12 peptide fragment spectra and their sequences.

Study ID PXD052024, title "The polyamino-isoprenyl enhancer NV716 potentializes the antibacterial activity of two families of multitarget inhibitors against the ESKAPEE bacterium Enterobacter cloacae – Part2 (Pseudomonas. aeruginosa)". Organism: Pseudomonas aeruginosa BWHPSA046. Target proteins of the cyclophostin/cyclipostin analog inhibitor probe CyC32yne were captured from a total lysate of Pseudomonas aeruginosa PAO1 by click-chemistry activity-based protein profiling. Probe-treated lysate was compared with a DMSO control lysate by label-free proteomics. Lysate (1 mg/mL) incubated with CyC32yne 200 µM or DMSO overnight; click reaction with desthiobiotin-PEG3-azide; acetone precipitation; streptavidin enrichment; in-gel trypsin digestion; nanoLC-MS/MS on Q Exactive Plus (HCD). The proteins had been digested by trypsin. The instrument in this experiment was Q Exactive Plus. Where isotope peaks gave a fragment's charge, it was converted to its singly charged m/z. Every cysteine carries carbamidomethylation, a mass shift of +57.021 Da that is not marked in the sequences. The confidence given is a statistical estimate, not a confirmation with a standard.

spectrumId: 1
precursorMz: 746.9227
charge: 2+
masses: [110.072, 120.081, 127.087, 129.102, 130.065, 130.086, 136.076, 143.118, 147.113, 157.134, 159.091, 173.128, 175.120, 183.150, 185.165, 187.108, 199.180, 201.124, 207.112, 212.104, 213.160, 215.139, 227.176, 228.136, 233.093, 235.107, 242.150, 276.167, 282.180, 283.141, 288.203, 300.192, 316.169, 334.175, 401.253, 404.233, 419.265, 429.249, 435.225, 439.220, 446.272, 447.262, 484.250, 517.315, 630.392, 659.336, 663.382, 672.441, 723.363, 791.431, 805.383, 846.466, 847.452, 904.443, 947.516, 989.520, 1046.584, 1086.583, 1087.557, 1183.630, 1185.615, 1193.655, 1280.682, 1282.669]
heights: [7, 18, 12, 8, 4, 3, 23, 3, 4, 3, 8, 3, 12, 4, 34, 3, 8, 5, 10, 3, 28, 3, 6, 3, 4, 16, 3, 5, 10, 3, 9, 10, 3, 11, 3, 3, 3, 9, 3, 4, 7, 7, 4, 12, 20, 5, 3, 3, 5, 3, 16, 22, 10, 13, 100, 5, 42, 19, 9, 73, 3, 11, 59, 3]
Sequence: LVSFVTTDLAGITR, 0.99
Stretches of unproven order: L1-V2, T7-D8, G11-I12
Assigned peaks: y9 947.516; y12 1280.682; y10 1046.584; a2 185.165; b2 213.160; y8 846.466; y6 630.392; b11-H2O 1086.583; F immonium 120.081; internal SF 235.107; y5 517.315; y1 175.120; y11 1193.655; internal VSF 334.175; b3-H2O 282.180; b3 300.192; internal SF-CO 207.112; b4-H2O 429.249; b4 447.262; y4 446.272; internal VT 201.124; y2 276.167; internal VT-CO 173.128; a4 419.265; internal VS 187.108; internal IT 215.139; internal SFVT 435.225; internal LAG 242.150

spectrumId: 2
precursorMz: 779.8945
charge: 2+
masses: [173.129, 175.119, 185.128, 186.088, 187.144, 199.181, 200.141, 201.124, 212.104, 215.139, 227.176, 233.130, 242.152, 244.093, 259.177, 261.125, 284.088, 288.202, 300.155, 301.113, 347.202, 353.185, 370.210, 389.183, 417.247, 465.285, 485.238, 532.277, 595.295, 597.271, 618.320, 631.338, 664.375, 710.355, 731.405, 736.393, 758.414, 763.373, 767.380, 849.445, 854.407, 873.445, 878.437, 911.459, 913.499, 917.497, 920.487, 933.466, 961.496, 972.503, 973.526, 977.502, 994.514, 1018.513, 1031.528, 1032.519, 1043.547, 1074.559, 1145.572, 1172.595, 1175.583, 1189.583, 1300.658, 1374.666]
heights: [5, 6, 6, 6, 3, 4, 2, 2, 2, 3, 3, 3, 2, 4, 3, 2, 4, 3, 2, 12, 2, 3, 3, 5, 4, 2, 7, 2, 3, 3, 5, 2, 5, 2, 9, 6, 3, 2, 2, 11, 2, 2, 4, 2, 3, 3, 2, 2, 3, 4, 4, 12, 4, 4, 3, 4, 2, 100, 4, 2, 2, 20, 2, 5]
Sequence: ALGQDPGAAFVDELR, 0.99
Stretches of unproven order: A1-L2, A9-F10
Assigned peaks: y10 1074.559; y11 1189.583; internal GQD 301.113; y9 977.502; y7 849.445; b5 485.238; internal GQ 186.088; b2 185.128; y1 175.119; y13 1374.666; y3 417.247; internal QD 244.093; y11++ 595.295; y2 288.202; b4 370.210; b4-NH3 353.185; b8 710.355; y4 532.277; b3 242.152; y8 920.487; y5 631.338; b9-H2O 763.373

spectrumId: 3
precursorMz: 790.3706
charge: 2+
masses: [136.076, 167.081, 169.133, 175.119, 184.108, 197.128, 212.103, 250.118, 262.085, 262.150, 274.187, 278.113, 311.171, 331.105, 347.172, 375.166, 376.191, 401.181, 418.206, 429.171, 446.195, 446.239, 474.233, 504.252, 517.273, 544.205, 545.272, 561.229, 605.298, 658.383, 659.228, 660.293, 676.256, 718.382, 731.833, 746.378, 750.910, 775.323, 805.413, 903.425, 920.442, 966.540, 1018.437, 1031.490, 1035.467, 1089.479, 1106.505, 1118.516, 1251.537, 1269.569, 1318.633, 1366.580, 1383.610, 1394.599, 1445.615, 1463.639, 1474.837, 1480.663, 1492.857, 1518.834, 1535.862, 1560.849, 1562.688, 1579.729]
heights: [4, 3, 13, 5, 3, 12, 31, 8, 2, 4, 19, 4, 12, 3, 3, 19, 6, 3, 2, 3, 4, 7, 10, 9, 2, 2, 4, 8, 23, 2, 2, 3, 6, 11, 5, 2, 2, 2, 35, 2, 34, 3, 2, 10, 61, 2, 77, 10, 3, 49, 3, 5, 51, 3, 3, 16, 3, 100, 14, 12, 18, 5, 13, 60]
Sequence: VPNYADDSLTQNSR, 0.99
Stretches of unproven order: none
Assigned peaks: y13 1480.663; y10 1106.505; y9 1035.467; parent 1579.729; y12 1383.610; y11 1269.569; y7 805.413; y8 920.442; internal PN 212.103; y5 605.298; internal PNY 375.166; y13-NH3 1463.639; a2 169.133; b2 197.128; b3 311.171; y6 718.382; b4 474.233; y4 504.252; internal PNYAD 561.229; internal NY-CO 250.118; a4 446.239; internal PNYADD 676.256; y3 376.191; y1 175.119; y13-H2O++ 731.833; y12-NH3 1366.580; b5 545.272; internal NY 278.113; y2 262.150; Y immonium 136.076; internal PN-CO 184.108; b6 660.293; a5 517.273; b7 775.323; y9-NH3 1018.437; y10-NH3 1089.479

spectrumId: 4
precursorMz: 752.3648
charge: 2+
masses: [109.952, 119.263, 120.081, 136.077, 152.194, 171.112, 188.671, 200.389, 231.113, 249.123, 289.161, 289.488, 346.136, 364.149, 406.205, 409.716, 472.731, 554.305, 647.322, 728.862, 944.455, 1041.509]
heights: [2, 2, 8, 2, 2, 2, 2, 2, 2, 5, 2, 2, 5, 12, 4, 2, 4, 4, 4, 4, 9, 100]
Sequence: FTDVPPAENPNFR, 0.90
Stretches of unproven order: F1-T2, P6-E8, N9-R13
Assigned peaks: y9 1041.509; b3 364.149; y8 944.455; F immonium 120.081; b3-H2O 346.136; b2 249.123; y8++ 472.731; y5 647.322; b2-H2O 231.113

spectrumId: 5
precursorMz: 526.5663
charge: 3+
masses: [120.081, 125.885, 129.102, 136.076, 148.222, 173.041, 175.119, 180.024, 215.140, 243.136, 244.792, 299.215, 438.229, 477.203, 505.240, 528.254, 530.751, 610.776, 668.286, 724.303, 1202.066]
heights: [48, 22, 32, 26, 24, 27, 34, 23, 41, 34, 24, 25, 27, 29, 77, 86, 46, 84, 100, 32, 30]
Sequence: LEDCADEDELGRR, 0.90
Stretches of unproven order: L1-E2, A5-R12
Assigned peaks: y11++ 668.286; y10++ 610.776; y9++ 530.751; a2 215.140; b2 243.136; y1 175.119; y12-NH3++ 724.303

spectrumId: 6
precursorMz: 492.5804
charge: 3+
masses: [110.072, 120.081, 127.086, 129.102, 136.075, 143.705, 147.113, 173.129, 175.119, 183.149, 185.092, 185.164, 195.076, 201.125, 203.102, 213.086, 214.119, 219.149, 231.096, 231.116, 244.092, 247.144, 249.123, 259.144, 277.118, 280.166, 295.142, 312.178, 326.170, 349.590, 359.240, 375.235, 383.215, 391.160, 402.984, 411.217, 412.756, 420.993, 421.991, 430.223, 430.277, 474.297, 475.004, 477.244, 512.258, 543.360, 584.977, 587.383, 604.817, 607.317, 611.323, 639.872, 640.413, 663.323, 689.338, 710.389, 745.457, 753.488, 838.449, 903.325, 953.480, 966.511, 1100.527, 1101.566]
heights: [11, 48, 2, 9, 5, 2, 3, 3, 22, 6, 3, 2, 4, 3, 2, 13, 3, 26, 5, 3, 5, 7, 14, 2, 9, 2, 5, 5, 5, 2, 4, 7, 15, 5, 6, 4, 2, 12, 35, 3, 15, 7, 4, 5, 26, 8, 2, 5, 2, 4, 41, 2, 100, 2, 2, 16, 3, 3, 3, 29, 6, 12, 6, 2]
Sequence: VFEFDQVVEAHR, 0.99
Stretches of unproven order: V1-F2, E3-F4
Assigned peaks: F immonium 120.081; y5 611.323; a2 219.149; y4 512.258; y1 175.119; y6 710.389; y3 383.215; H immonium 110.072; b2 247.144; y8 953.480; y8++ 477.244; internal FDQ 391.160; y2 312.178; y7-NH3++ 411.217; y7 838.449

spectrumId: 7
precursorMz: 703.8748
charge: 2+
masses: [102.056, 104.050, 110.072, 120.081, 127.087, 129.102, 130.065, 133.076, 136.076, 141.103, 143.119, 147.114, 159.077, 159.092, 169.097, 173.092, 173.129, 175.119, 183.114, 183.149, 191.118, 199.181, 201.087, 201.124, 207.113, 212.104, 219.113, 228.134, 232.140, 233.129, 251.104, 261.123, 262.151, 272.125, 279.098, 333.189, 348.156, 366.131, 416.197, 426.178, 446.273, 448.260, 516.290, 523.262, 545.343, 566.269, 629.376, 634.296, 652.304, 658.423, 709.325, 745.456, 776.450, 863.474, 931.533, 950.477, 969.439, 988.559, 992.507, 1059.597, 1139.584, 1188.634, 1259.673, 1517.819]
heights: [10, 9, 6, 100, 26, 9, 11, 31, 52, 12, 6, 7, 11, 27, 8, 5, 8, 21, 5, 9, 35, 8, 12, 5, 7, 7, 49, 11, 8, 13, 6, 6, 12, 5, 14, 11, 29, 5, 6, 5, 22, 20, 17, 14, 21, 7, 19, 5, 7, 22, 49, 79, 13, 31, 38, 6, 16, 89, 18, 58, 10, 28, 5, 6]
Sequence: FAEAGWSLVLTGR, 0.99
Stretches of unproven order: none
Assigned peaks: F immonium 120.081; y9 988.559; y7 745.456; y10 1059.597; b2 219.113; y8 931.533; a2 191.118; b3 348.156; y11 1188.634; W immonium 159.092; y6 658.423; y4 446.273; y1 175.119; y5 545.343; internal AE 201.087; internal TG 159.077; y3 333.189; E immonium 102.056; internal SL-CO 173.129; y2 232.140; internal AE-CO 173.092; internal AEA 272.125; y12 1259.673; internal SL 201.124; internal SL-H2O 183.114

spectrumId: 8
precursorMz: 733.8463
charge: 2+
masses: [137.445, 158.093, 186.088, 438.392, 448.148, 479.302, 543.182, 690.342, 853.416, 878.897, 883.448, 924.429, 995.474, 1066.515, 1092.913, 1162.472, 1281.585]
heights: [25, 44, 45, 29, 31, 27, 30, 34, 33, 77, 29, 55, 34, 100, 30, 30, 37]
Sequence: NASQAAAYAESQGAK, 0.90
Stretches of unproven order: N1-A2, S3-Q4, A9-K15
Assigned peaks: y11 1066.515; y9 924.429; b2 186.088; a2 158.093; y13 1281.585; y10 995.474; y7 690.342; y8 853.416

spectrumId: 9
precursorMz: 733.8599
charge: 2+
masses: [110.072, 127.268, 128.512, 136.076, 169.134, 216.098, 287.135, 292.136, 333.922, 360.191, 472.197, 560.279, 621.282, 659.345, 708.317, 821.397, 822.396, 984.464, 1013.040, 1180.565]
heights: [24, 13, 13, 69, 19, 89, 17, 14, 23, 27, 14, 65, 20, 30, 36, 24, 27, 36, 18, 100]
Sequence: SQAPVYISGESGSGK, 0.90
Stretches of unproven order: S1-Q2, P4-V5, G9-K15
Assigned peaks: b2 216.098; Y immonium 136.076; y8 708.317; y10 984.464; internal PVY 360.191; y9 821.397; y7 621.282; b3 287.135

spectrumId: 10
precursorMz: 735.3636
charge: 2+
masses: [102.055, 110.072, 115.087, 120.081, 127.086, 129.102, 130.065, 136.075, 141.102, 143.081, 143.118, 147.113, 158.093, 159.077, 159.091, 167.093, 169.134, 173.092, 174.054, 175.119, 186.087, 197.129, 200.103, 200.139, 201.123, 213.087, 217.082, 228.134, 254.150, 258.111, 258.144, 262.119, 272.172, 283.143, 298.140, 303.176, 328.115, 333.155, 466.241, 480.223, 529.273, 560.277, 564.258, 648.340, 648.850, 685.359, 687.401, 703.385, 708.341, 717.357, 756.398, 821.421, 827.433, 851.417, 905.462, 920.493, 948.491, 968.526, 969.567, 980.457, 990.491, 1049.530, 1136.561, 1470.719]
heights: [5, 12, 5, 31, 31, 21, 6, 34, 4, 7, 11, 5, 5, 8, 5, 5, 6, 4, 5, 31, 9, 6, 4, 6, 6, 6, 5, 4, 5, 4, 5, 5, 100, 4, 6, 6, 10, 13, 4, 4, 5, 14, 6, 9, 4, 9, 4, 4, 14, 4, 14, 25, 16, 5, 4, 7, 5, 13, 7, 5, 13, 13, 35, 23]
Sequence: FGQFYAAGVAADPR, 0.99
Stretches of unproven order: F1-Q3, G8-V9, A10-D12
Assigned peaks: y2 272.172; Y immonium 136.075; F immonium 120.081; y1 175.119; y9 827.433; y8 756.398; y11-H2O++ 560.277; b3 333.155; y10 990.491; y7 685.359; internal GQ 186.087; internal AA 143.081; internal DP 213.087; y5 529.273; internal AA-CO 115.087; y1-NH3 158.093; internal AAG 200.103; internal AGV 228.134; b4 480.223

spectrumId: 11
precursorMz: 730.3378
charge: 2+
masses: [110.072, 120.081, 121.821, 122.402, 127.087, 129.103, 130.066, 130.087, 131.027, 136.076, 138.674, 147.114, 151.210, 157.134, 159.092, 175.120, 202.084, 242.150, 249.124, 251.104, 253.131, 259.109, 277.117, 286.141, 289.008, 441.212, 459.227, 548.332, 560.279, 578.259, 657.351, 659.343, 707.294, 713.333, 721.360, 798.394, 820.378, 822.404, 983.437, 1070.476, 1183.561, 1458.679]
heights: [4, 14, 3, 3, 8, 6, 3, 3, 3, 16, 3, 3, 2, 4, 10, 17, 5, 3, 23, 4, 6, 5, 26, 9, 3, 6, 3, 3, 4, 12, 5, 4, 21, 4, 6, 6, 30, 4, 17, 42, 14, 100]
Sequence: EFISYIESNSDR, 0.99
Stretches of unproven order: E1-F2, S8-D11
Assigned peaks: y9 1070.476; y7 820.378; b2 277.117; a2 249.124; y6 707.294; y1 175.120; y8 983.437; Y immonium 136.076; F immonium 120.081; y10 1183.561; y5 578.259; internal SN 202.084; b2-H2O 259.109; internal SY 251.104; b4-H2O 459.227

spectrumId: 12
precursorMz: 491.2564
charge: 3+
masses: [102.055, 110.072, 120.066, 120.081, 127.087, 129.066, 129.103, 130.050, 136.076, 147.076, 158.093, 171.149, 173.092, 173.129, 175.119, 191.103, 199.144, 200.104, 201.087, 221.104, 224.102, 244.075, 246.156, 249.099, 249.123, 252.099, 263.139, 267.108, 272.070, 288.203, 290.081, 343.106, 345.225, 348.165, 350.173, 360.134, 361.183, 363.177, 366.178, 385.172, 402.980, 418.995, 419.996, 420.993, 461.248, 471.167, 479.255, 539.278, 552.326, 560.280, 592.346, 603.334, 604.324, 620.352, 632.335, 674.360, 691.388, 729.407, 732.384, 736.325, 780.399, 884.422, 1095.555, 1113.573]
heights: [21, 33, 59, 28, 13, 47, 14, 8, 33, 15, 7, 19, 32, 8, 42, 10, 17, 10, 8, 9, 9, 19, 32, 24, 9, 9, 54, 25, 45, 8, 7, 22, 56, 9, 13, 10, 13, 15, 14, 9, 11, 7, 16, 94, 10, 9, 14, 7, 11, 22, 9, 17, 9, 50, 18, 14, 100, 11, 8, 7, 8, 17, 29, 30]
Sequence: EHVLLHPGETPAAT, 0.99
Stretches of unproven order: E1-H2, P7-T10, P11-A12
Assigned peaks: y1 120.066; H immonium 110.072; y2-H2O 173.092; b10 1113.573; b10-H2O 1095.555; b2 267.108; b2-H2O 249.099; a1 102.055; b12-H2O++ 632.335; y12++ 603.334; b3 366.178; b6 729.407; b4-H2O 461.248; y2 191.103; internal PGET 385.172; b5 592.346; b3-H2O 348.165